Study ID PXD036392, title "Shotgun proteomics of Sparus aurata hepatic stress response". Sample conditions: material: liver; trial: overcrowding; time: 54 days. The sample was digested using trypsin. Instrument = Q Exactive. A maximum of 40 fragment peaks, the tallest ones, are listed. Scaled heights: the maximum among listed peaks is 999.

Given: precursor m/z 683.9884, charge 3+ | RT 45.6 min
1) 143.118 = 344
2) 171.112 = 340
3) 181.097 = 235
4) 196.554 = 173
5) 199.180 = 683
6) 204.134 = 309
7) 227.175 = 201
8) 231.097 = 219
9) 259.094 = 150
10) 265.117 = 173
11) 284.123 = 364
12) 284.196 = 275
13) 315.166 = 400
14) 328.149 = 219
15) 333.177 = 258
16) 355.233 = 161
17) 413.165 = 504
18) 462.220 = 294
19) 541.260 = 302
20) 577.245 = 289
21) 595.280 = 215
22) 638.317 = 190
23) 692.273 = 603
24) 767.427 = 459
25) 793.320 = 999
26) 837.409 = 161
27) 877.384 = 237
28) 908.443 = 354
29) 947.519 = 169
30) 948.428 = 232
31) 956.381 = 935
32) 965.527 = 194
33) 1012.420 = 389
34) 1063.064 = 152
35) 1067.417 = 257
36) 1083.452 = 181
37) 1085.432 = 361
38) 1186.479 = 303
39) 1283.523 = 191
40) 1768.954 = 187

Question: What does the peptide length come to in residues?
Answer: 18 residues long.

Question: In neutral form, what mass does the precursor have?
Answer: The calculation (m/z − 1.00728) × 3 returns 2048.943 Da.

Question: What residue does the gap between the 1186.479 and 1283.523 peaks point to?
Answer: With a residue mass of 97.053, proline (P) matches the gap of 97.044.

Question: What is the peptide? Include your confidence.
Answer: LLKPGEEPTEYTDDEEGK (prob. 0.99)

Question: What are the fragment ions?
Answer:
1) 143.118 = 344 [?]
2) 171.112 = 340 [?]
3) 181.097 = 235 [?]
4) 196.554 = 173 [?]
5) 199.180 = 683 [a2]
6) 204.134 = 309 [y2]
7) 227.175 = 201 [b2]
8) 231.097 = 219 [internal TE]
9) 259.094 = 150 [internal EE]
10) 265.117 = 173 [internal YT]
11) 284.123 = 364 [internal PGE]
12) 284.196 = 275 [?]
13) 315.166 = 400 [y3-H2O]
14) 328.149 = 219 [internal EPT]
15) 333.177 = 258 [y3]
16) 355.233 = 161 [?]
17) 413.165 = 504 [internal PGEE]
18) 462.220 = 294 [y4]
19) 541.260 = 302 [?]
20) 577.245 = 289 [y5]
21) 595.280 = 215 [?]
22) 638.317 = 190 [?]
23) 692.273 = 603 [y6]
24) 767.427 = 459 [b7]
25) 793.320 = 999 [y7]
26) 837.409 = 161 [?]
27) 877.384 = 237 [?]
28) 908.443 = 354 [?]
29) 947.519 = 169 [b9-H2O]
30) 948.428 = 232 [?]
31) 956.381 = 935 [y8]
32) 965.527 = 194 [b9]
33) 1012.420 = 389 [?]
34) 1063.064 = 152 [?]
35) 1067.417 = 257 [y9-H2O]
36) 1083.452 = 181 [?]
37) 1085.432 = 361 [y9]
38) 1186.479 = 303 [y10]
39) 1283.523 = 191 [y11]
40) 1768.954 = 187 [?]

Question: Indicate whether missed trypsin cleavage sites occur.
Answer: Missed cleavages: none.

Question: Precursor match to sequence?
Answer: The theoretical value, m/z 683.9881, yields a relative error of +0.4 ppm.

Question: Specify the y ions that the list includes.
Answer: y2, y3, y4, y5, y6, y7, y8, y9, y10 and y11.